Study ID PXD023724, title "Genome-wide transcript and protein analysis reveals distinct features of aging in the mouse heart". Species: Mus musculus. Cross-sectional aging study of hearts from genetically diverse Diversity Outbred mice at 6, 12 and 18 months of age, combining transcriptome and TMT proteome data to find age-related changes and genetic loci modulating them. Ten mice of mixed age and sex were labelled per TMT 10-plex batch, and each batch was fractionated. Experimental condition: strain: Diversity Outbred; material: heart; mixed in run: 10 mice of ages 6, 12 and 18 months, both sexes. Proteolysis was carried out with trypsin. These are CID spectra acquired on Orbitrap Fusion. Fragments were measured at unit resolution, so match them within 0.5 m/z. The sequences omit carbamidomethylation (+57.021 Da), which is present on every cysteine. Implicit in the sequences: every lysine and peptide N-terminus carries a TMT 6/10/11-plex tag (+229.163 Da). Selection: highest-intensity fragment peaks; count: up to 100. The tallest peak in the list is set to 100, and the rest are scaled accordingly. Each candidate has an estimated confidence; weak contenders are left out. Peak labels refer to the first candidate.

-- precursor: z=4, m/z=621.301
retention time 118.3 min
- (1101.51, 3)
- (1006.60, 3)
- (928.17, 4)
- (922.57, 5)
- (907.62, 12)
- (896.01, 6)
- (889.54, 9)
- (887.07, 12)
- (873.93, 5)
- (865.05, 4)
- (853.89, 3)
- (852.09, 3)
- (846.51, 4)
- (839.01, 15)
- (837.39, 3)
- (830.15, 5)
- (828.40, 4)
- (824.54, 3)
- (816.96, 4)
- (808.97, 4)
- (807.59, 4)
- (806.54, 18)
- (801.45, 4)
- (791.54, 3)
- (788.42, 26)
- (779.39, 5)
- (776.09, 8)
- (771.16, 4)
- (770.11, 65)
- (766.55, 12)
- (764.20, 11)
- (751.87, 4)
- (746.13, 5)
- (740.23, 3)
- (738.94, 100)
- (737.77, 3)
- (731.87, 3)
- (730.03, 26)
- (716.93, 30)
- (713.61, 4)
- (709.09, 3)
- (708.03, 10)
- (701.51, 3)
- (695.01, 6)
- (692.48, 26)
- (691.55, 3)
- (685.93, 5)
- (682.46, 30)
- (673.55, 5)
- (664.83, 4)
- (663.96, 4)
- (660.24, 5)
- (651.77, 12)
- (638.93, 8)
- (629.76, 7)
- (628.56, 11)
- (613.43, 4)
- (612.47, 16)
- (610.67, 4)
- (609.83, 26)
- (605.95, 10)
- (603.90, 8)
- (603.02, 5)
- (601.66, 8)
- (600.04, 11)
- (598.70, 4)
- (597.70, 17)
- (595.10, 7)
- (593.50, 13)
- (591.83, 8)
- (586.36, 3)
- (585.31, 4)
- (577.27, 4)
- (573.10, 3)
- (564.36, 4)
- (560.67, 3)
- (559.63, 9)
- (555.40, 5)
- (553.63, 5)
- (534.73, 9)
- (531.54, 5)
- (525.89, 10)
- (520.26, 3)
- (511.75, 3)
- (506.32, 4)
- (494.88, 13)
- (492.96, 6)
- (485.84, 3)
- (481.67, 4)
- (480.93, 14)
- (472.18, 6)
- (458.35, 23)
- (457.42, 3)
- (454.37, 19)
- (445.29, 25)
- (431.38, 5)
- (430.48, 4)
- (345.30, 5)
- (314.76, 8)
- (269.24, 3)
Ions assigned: none
Suggested sequence: no confident match
Neutral mass: 2481.175 Da